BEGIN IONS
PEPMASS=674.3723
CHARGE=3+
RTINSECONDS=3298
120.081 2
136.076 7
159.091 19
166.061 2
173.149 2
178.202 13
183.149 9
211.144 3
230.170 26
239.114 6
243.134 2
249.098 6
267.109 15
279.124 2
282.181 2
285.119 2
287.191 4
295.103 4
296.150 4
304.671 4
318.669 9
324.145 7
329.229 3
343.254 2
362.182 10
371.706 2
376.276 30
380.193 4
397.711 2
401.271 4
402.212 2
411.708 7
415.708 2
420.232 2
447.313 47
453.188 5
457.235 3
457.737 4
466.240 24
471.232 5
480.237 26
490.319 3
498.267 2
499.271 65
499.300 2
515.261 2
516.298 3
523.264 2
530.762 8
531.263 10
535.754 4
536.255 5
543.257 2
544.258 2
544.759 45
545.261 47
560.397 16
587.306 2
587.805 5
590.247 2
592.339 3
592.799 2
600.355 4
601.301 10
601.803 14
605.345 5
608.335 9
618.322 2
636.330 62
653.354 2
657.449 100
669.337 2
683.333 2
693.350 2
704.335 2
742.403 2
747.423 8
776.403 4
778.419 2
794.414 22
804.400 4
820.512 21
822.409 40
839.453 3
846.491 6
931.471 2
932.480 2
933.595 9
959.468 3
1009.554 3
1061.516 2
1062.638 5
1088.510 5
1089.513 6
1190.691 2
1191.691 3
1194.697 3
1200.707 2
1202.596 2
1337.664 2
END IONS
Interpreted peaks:
| m/z | ion |
|---|---|
| 376.276 | y1 |
| 447.313 | y2 |
| 560.397 | y3 |
| 657.449 | y4 |
| 329.229 | y4^2 |
| 820.512 | y5 |
| 933.595 | y6 |
| 1062.638 | y7 |
| 600.355 | y8^2 |
| 287.191 | b1 |
| 499.271 | b3 |
| 636.330 | b4 |
| 318.669 | b4^2 |
| 822.409 | b5 |
| 411.708 | b5^2 |
| 959.468 | b6 |
| 480.237 | b6^2 |
| 1088.510 | b7 |
| 544.759 | b7^2 |
| 601.301 | b8^2 |
| 618.322 | b4-H2O |
| 804.400 | b5-H2O |
| 471.232 | b6-H2O^2 |
| 535.754 | b7-H2O^2 |
| 608.335 | a4 |
| 794.414 | a5 |
| 931.471 | a6 |
| 183.149 | internal PI-CO |
| 211.144 | internal PI |
| 239.114 | internal HE-CO |
| 243.134 | internal EL |
| 249.098 | internal HE-H2O |
| 267.109 | internal HE |
| 282.181 | internal PIA |
| 296.150 | internal HW-CO |
| 324.145 | internal HW |
| 362.182 | internal HEL-H2O |
| 380.193 | internal HEL |
| 453.188 | internal WHE |
| 543.257 | internal HELY |
| 590.247 | internal HWHE |
| 136.076 | imm. Y |
| 159.091 | imm. W |
| 230.170 | cleaved tag |
| 536.255 | b7-H2O^2 M+1 |
| 545.261 | b7^2 M+1 |
| 601.803 | b8^2 M+1 |
| 932.480 | a6 M+1 |
| 1089.513 | b7 M+1 |
Peptide call: [+229.1629]-GPDHWHELYPIAK[+229.1629]
Est. probability: 0.99
Share of listed intensity explained: 81%
From protein: Carbonic anhydrase 3 (Ca3, P16015)
Location: 12-24
Taxon: Mus musculus

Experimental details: Species of origin: Mus musculus. Protease for the digest: trypsin. The instrument in this experiment was Orbitrap Fusion Lumos; ions were fragmented by HCD.